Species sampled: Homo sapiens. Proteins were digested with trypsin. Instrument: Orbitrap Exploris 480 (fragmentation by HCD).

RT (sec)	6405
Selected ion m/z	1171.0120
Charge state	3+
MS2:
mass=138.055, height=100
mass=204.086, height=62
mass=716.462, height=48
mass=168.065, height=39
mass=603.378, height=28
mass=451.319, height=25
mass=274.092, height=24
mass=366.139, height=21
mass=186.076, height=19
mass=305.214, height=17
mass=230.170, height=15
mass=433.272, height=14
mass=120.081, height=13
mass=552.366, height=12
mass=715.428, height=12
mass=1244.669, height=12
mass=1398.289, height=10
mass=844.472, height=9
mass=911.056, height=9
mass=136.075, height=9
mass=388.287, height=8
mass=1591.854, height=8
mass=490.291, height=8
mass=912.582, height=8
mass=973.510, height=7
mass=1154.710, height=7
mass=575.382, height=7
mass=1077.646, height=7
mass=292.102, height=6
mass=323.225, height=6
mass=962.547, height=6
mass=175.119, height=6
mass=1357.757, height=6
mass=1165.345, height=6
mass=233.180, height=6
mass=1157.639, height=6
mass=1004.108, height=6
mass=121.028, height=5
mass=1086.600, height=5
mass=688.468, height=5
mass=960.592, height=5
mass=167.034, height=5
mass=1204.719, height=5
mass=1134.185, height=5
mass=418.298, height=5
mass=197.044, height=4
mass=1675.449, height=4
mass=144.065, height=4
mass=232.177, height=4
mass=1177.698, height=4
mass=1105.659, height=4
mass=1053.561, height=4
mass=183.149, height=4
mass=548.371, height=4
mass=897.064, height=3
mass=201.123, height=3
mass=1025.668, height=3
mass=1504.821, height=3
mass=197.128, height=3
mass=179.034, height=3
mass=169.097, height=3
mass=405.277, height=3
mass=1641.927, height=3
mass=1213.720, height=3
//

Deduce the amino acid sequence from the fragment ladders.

The precursor m/z of 1171.0120 at charge 3+ translates to a neutral mass of 3510.014 Da.

y fragments, read from the C-terminus, starting with one water and one proton (19.018):
y1 451.319: +432.301 = K(+304.21)
y2 552.366: +101.047 = T
y3 715.428: +163.062 = Y
y4 844.472: +129.044 = E
y5 973.510: +129.038 = E
y6 1086.600: +113.090 = L/I
y7 1157.639: +71.039 = A
y8 1244.669: +87.030 = S
y9 1357.757: +113.088 = L/I
y10 1504.821: +147.064 = F
y11 1591.854: +87.033 = S
The whole peptide (MH+) lies 1919.17 above the last y ion, matching residues left unassigned

b fragments, read from the N-terminus, starting with one proton (1.007):
b1 433.272: +432.265 = Q with the terminal +304.21
b2 490.291: +57.019 = G
b3 603.378: +113.087 = L/I
b4 716.462: +113.084 = L/I
b6 912.582: +196.120 = possibly P + V
b7 1025.668: +113.086 = L/I
b8 1154.710: +129.042 = E

From b 1154.710, y 1591.854 and the neutral mass: 765.46 = residues left unassigned

Together the steps give [+304.2071]-QGLL{196.120}LE{765.46}SFLSALEEYTK[+304.2071], with each open stretch written as its mass. Read L as L or I.

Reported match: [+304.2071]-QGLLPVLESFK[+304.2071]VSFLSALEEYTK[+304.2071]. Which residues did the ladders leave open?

PV accounts for the 196.120 gap (calc. 196.121).
SFK[+304.2071]V accounts for the 765.46 gap (calc. 765.471).
Its calculated mass is 3510.021 Da, and the precursor gives 3510.014.

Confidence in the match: confident
Peak annotations: 716.462 -> b4+ | 603.378 -> b3+ | 451.319 -> y1+ | 305.214 -> intact tag | 433.272 -> b1+ | 120.081 -> imm. F | 552.366 -> y2+ | 715.428 -> y3+ | 1244.669 -> y8+ | 1398.289 -> y19++ | 844.472 -> y4+ | 911.056 -> b11++ | 136.075 -> imm. Y | 1591.854 -> y11+ | 490.291 -> b2+ | 912.582 -> b6+ | 973.510 -> y5+ | 1154.710 -> b8+ | 575.382 -> a3+ | 1077.646 -> b14++ | 1357.757 -> y9+ | 1165.345 -> precursor-NH3+++ | 1157.639 -> y7+ | 1004.108 -> b13++ | 1086.600 -> y6+ | 688.468 -> a4+ | 960.592 -> b12++ | 1134.185 -> b15++ | 1177.698 -> b16++ | 201.123 -> internal-LS | 1025.668 -> b7+ | 1504.821 -> y10+ | 197.128 -> internal-PV | 405.277 -> a1+